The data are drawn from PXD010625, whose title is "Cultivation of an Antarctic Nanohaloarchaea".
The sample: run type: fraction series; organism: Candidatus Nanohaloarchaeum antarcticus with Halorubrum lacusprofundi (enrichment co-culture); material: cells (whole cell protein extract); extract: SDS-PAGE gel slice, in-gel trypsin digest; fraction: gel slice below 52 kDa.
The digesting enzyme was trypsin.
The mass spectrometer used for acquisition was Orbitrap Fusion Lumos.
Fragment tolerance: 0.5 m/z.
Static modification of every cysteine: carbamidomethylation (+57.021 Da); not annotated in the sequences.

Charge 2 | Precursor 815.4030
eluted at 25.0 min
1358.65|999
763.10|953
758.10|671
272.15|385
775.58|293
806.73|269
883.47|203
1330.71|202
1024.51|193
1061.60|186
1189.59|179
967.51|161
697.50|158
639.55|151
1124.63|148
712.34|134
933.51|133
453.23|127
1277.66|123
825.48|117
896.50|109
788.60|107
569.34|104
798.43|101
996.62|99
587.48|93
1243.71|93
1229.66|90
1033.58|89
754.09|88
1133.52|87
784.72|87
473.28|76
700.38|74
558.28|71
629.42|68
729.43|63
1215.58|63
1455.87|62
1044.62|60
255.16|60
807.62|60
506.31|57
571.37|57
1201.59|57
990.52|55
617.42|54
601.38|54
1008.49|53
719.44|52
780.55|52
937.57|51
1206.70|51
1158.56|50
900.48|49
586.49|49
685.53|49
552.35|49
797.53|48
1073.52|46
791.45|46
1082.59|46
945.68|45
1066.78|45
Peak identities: [(272.15, "y2"), (569.34, "y5"), (697.50, "y7"), (883.47, "y9"), (996.62, "y10"), (1124.63, "y11"), (758.10, "y14++"), (506.31, "b4"), (933.51, "b8"), (990.52, "b9"), (1061.60, "b10"), (1158.56, "b11"), (1229.66, "b12"), (1358.65, "b13"), (1455.87, "b14"), (255.16, "y2-NH3"), (552.35, "y5-NH3"), (617.42, "b5-NH3"), (729.43, "b6-H2O"), (1044.62, "b10-NH3"), (719.44, "a6"), (1033.58, "a10"), (1201.59, "a12"), (1330.71, "a13"), (806.73, "parent-H2O++")]
Top candidate: DAYRQIGEGAPAEPR (99%)
Mods: none | Formula: C69H108N22O24 | Calculated mass: 1628.7907 Da | Error: +0.5 ppm | Share of listed intensity explained: 50% | Cleavages seen: 11 of 14